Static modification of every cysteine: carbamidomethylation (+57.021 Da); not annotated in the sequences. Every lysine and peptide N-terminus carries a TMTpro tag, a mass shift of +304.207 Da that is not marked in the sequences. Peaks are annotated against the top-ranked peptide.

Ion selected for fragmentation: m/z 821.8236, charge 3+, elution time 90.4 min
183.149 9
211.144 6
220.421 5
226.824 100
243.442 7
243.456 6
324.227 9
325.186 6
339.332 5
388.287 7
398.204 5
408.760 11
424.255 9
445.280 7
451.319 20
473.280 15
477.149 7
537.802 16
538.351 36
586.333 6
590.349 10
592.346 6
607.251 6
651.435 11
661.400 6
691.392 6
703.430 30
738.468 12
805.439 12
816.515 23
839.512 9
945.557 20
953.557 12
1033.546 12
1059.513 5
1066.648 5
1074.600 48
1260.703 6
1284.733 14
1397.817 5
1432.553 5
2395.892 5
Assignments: b7 1074.600, y2 538.351, b4 703.430, b5 816.515, b6 945.557, y1 451.319, b9 1284.733, y4 738.468, y6 953.557, y3 651.435, b3 590.349, int PLL 324.227, int PL-CO 183.149, y5 839.512, int PL 211.144, y7 1066.648, b10 1397.817
Interpretation: VGQ[Deamidated]ILEEPLLINTSLSK
ID confidence: 0.95
Modified residues: deamidation on Q3
Formula: C99[13C]14H193N21[15N]4O34
Calculated mass: 2462.4493 Da
Mass error: -0.1 ppm
Intensity explained: 50%
Cleavages seen: 13 of 16

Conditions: Cleaved with trypsin. Spectra from Orbitrap Fusion Lumos.